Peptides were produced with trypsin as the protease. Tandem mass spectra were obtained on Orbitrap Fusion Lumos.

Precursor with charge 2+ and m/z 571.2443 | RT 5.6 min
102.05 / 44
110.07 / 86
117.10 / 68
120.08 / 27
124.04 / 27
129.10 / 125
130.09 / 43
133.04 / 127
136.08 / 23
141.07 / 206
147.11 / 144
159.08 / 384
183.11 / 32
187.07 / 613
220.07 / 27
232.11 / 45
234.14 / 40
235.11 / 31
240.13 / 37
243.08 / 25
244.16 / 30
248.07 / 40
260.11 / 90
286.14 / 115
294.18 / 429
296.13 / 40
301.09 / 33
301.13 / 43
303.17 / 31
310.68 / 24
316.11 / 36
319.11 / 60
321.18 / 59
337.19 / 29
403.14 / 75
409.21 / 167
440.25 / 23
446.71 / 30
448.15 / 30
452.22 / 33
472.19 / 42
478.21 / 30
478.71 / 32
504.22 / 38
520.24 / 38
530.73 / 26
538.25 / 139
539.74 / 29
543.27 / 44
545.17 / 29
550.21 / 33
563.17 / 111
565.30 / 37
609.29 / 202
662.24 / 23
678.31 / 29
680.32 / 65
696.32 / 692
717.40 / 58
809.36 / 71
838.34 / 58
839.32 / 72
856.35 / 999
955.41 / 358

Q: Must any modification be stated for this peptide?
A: Yes. Modification list: carbamidomethylation on C4.

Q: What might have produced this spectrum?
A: GEVC[+57.0215]SAEDFK
Confidence: 99%
Other possibilities: none in contention

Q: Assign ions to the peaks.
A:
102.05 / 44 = E immonium
110.07 / 86 = unassigned
117.10 / 68 = unassigned
120.08 / 27 = F immonium
124.04 / 27 = unassigned
129.10 / 125 = y1-H2O
130.09 / 43 = y1-NH3
133.04 / 127 = C(cam) immonium
136.08 / 23 = unassigned
141.07 / 206 = unassigned
147.11 / 144 = y1
159.08 / 384 = a2
183.11 / 32 = unassigned
187.07 / 613 = b2
220.07 / 27 = int. C[+57.0215]S-CO
232.11 / 45 = int. VC[+57.0215]-CO
234.14 / 40 = unassigned
235.11 / 31 = unassigned
240.13 / 37 = unassigned
243.08 / 25 = unassigned
244.16 / 30 = unassigned
248.07 / 40 = int. C[+57.0215]S
260.11 / 90 = int. VC[+57.0215]
286.14 / 115 = b3
294.18 / 429 = y2
296.13 / 40 = unassigned
301.09 / 33 = int. C[+57.0215]SA-H2O
301.13 / 43 = unassigned
303.17 / 31 = unassigned
310.68 / 24 = unassigned
316.11 / 36 = int. AED
319.11 / 60 = int. C[+57.0215]SA
321.18 / 59 = unassigned
337.19 / 29 = unassigned
403.14 / 75 = int. SAED
409.21 / 167 = y3
440.25 / 23 = unassigned
446.71 / 30 = unassigned
448.15 / 30 = int. C[+57.0215]SAE
452.22 / 33 = unassigned
472.19 / 42 = unassigned
478.21 / 30 = y8(2+)
478.71 / 32 = unassigned
504.22 / 38 = unassigned
520.24 / 38 = y4-H2O
530.73 / 26 = unassigned
538.25 / 139 = y4
539.74 / 29 = unassigned
543.27 / 44 = unassigned
545.17 / 29 = unassigned
550.21 / 33 = unassigned
563.17 / 111 = unassigned
565.30 / 37 = unassigned
609.29 / 202 = y5
662.24 / 23 = unassigned
678.31 / 29 = y6-H2O
680.32 / 65 = unassigned
696.32 / 692 = y6
717.40 / 58 = unassigned
809.36 / 71 = unassigned
838.34 / 58 = y7-H2O
839.32 / 72 = y7-NH3
856.35 / 999 = y7
955.41 / 358 = y8

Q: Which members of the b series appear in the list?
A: b2 and b3.